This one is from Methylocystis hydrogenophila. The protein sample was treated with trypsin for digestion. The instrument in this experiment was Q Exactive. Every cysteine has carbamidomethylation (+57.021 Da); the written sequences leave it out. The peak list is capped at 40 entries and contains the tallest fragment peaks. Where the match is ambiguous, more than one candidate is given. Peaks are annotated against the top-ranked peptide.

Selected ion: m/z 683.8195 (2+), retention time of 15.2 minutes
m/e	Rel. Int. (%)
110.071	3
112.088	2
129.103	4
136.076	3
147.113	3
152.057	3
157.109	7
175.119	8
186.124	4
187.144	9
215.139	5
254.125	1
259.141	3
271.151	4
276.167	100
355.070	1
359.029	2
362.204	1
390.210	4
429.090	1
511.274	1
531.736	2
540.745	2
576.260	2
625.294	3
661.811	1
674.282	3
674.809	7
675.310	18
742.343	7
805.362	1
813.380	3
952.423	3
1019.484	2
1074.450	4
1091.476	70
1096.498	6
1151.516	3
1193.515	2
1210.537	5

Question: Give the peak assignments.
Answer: 112.088 is imm(R-NH3), 136.076 is imm(Y), 157.109 is y1-H2O+, 175.119 is y1+, 254.125 is b2-NH3+, 259.141 is y2-NH3+, 271.151 is b2+, 276.167 is y2+, 625.294 is y5+, 675.310 is parent-NH3++, 742.343 is b7+, 813.380 is b8+, 1074.450 is b10-NH3+, 1091.476 is b10+, 1096.498 is y10+, 1193.515 is y11-NH3+, 1210.537 is y11+

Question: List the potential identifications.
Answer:
1. RNPSSAEAYN[Deamidated]TR 0.99

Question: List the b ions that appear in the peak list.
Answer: b2, b7, b8 and b10.

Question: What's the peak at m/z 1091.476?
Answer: m/z 1091.476, ion b10+, the first 10 residues (RNPSSAEAYN), charge 1+.

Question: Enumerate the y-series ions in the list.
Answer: y1, y2, y5, y10 and y11.